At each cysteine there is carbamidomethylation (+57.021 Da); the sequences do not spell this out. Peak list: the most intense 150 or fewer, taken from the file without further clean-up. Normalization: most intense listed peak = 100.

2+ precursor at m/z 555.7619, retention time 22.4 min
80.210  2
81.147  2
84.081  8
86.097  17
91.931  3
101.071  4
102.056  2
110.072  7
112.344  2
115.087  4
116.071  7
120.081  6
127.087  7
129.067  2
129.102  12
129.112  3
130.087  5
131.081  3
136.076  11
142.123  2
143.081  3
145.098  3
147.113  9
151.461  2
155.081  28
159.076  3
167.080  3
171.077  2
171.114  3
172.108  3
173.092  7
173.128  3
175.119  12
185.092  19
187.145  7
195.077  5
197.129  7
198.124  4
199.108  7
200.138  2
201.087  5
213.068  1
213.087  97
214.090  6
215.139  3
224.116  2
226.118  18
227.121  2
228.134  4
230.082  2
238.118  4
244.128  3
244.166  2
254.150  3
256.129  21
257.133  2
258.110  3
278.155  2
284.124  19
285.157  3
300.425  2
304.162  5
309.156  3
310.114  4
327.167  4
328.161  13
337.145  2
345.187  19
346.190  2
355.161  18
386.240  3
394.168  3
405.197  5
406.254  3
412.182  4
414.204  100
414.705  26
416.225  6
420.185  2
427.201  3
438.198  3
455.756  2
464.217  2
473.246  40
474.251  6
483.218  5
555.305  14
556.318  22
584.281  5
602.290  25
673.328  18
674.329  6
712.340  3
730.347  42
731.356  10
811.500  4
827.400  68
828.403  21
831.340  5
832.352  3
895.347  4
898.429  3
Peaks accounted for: 175.119 [y1], 416.225 [y4], 473.246 [y5], 602.290 [y6], 673.328 [y7], 730.347 [y8], 827.400 [y9], 414.204 [y9(2+)], 213.087 [b2], 284.124 [b3], 438.198 [b5], 584.281 [y6-18], 328.161 [y7-18(2+)], 712.340 [y8-18], 405.197 [y9-18(2+)], 195.077 [b2-18], 420.185 [b5-18], 185.092 [a2], 256.129 [a3], 101.071 [internal GA-28], 127.087 [internal PG-28], 129.067 [internal GA], 155.081 [internal PG], 173.092 [internal AE-28], 201.087 [internal AE], 226.118 [internal GAP], 258.110 [internal GAE], 355.161 [internal PGAE], 412.182 [internal PGAEG], 102.056 [imm. E], 129.112 [imm. R], 214.090 [b2 iso1], 227.121 [internal GAP iso1], 257.133 [a3 iso1], 414.705 [y9(2+) iso1], 474.251 [y5 iso1], 674.329 [y7 iso1], 731.356 [y8 iso1], 828.403 [y9 iso1]
Top candidate: (+26.02)-EGAPGAEGSPGR
Probability: 85%
Mods: an acetaldehyde adduct on the N-terminus | Mass error: -0.8 ppm | Matched intensity: 70% | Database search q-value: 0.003 | From protein: Collagen alpha-1(I) chain (COL1A1, P02452) | Residues: 1015-1026

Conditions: Sample conditions: organism: Leucoraja erinacea (little skate); material: ampullae of Lorenzini hydrogel; extract: tryptic digest, MCX solid phase extraction. Cleavage enzyme: trypsin. Fragmentation: HCD.